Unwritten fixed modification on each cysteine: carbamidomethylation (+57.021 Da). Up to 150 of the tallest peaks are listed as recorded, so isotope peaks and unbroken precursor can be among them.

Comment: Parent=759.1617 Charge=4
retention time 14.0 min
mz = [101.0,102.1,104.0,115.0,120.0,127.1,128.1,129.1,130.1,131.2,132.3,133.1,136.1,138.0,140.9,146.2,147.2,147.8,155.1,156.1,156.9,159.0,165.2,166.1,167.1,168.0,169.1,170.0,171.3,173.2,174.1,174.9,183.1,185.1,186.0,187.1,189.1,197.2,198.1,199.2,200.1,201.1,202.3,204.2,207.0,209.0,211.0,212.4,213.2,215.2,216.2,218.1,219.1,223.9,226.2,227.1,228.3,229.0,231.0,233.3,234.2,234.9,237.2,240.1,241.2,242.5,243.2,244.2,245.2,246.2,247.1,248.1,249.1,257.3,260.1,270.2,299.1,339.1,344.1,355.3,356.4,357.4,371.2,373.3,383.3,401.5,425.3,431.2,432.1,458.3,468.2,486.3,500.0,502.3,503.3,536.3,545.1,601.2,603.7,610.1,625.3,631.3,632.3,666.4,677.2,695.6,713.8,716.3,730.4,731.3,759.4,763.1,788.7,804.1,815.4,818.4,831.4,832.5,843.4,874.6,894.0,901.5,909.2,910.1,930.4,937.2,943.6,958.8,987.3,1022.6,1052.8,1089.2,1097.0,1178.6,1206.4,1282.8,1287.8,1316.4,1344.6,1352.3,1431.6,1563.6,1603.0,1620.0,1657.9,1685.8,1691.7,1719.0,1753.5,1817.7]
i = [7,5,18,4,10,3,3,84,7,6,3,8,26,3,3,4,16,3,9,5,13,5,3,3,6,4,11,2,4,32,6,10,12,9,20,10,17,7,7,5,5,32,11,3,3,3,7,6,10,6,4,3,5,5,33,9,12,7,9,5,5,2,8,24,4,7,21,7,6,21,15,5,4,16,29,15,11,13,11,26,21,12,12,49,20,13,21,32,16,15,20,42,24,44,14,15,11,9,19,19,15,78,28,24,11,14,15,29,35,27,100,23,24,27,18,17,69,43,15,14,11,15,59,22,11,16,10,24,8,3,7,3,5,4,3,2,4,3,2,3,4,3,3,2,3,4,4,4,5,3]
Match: MKILPQYIFNSRDPIVMGVTVEAGQVK 99%
Bond coverage: 15 of 26
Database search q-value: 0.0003
Peak identities:
129.1,y1-H2O+
631.3,y6+
831.4,y8+
909.2,b15++
373.3,b3+
502.3,y5+
832.5,y8+ M+1
486.3,b4+
730.4,y7+
431.2,y4+
260.1,b2+
632.3,y6+ M+1
804.1,b13++
136.1,immonium Y
355.3,b3-H2O+
958.8,b16++
246.2,y2+
104.0,immonium M
147.2,y1+
625.3,b10++
843.4,b14-H2O++
458.3,a4+
503.3,y5+ M+1
874.6,b7+
930.4,y9+ or b25+++
120.0,immonium F

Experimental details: Digestion protease: trypsin. MS instrument: Orbitrap Fusion Lumos. Fragment m/z values are accurate only to about 0.5.